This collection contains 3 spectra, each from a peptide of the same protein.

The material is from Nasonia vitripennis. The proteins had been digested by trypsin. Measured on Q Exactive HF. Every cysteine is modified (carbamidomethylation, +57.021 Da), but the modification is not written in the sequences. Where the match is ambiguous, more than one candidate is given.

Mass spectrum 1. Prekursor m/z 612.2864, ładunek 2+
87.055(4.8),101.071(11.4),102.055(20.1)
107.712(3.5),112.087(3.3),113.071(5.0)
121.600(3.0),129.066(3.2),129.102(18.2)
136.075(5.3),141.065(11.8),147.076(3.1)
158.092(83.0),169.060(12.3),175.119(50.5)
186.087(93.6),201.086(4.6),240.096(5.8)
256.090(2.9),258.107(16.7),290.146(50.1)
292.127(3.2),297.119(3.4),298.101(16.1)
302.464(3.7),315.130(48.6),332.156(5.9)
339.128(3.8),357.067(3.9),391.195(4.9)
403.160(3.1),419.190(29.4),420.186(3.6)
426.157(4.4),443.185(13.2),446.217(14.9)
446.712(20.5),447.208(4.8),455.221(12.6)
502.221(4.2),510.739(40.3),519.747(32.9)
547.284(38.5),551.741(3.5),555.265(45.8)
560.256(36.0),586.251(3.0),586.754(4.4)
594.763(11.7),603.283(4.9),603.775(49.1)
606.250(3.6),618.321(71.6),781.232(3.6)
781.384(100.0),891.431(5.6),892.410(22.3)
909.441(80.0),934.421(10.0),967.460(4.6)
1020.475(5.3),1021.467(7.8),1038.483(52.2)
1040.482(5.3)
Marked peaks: 175.119 is y(1); 290.146 is y(2); 419.190 is y(3); 547.284 is y(4); 618.321 is y(5); 781.384 is y(6); 391.195 is y(6)++; 909.441 is y(7); 455.221 is y(7)++; 1038.483 is y(8); 519.747 is y(8)++; 555.265 is y(9)++; 186.087 is b(2); 315.130 is b(3); 443.185 is b(4); 606.250 is b(5); 934.421 is b(8); 891.431 is y(7)-H2O; 892.410 is y(7)-NH3; 446.217 is y(7)-H2O++; 446.712 is y(7)-NH3++; 1020.475 is y(8)-H2O; 1021.467 is y(8)-NH3; 510.739 is y(8)-H2O++; 169.060 is b(2)-NH3; 297.119 is b(3)-H2O; 298.101 is b(3)-NH3; 426.157 is b(4)-NH3; 87.055 is a(1); 158.092 is a(2); 603.283 is precursor-H2O++; 603.775 is precursor-NH3++; 201.086 is int(AE); 240.096 is int(EQ-H2O); 258.107 is int(EQ); 292.127 is int(QY); 101.071 is immonium Q; 102.055 is immonium E; 112.087 is immonium R-NH3; 136.075 is immonium Y
Candidate peptides:
1. NAEQYAKEDR (prob. 99%)

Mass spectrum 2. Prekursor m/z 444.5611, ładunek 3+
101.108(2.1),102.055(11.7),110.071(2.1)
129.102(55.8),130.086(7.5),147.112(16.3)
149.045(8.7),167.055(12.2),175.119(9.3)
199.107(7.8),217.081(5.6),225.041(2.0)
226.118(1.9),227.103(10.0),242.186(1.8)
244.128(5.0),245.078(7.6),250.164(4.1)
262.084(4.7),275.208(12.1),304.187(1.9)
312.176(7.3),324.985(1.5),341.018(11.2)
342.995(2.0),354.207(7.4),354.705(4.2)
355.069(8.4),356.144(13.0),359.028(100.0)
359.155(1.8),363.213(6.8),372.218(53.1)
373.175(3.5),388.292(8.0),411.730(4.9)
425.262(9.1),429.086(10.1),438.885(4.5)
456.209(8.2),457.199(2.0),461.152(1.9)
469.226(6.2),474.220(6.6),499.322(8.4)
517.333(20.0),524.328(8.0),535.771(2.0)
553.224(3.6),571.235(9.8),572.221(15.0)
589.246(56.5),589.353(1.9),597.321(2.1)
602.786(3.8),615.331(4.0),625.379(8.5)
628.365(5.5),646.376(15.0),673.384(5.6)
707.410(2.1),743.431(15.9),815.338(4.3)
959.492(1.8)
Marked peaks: 147.112 is y(1); 275.208 is y(2); 388.292 is y(3); 517.333 is y(4); 646.376 is y(5); 743.431 is y(6); 372.218 is y(6)++; 959.492 is y(8); 244.128 is b(2); 373.175 is b(3); 474.220 is b(4); 589.246 is b(5); 815.338 is b(7); 129.102 is y(1)-H2O; 130.086 is y(1)-NH3; 499.322 is y(4)-H2O; 250.164 is y(4)-H2O++; 628.365 is y(5)-H2O; 363.213 is y(6)-H2O++; 535.771 is y(9)-H2O++; 226.118 is b(2)-H2O; 227.103 is b(2)-NH3; 356.144 is b(3)-NH3; 456.209 is b(4)-H2O; 457.199 is b(4)-NH3; 571.235 is b(5)-H2O; 572.221 is b(5)-NH3; 101.108 is a(1); 438.885 is precursor-NH3+++; 217.081 is int(TD); 242.186 is int(IK); 245.078 is int(DE); 461.152 is int(DETD); 469.226 is int(PEEI); 597.321 is int(PEEIK); 102.055 is immonium E
Candidate peptides:
1. KDETDPEEIKK (prob. 99%)

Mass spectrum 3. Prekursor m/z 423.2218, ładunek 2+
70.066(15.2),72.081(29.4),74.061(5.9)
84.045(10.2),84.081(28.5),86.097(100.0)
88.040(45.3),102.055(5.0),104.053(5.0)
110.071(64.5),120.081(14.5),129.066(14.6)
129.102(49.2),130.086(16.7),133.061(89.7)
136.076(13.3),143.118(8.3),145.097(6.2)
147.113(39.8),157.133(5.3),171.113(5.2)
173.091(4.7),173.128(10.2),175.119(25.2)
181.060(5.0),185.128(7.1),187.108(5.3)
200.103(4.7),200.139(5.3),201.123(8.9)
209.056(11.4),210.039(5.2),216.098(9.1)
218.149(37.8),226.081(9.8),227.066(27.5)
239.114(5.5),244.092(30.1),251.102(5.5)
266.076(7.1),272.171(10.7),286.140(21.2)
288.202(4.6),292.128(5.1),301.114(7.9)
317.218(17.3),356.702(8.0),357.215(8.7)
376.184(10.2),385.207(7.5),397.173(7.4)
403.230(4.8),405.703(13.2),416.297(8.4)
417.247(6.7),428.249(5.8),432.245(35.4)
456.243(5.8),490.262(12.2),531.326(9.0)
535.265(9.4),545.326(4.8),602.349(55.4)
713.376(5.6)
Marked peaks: 147.113 is y(1); 218.149 is y(2); 317.218 is y(3); 432.245 is y(4); 545.326 is y(5); 602.349 is y(6); 244.092 is b(2); 301.114 is b(3); 129.102 is y(1)-H2O; 130.086 is y(1)-NH3; 200.139 is y(2)-H2O; 201.123 is y(2)-NH3; 713.376 is y(7)-NH3; 356.702 is y(7)-H2O++; 226.081 is b(2)-H2O; 227.066 is b(2)-NH3; 397.173 is b(4)-NH3; 88.040 is a(1); 216.098 is a(2); 143.118 is int(GI-CO); 171.113 is int(GI); 286.140 is int(GID); 385.207 is int(GIDV); 72.081 is immonium V; 84.045 is immonium Q-NH3; 84.081 is immonium K-NH3; 86.097 is immonium L/I
Candidate peptides:
1. DQGIDVAK (prob. 99%)

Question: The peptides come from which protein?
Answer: Heat shock 70 kDa protein cognate 5 (A0A7M7LL53).

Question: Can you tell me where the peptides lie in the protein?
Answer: DQGIDVAK (298-305), NAEQYAKEDR (569-578), KDETDPEEIKK (630-640).

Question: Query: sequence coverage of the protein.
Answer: The coverage comes to 29 of 687 residues, or 4%.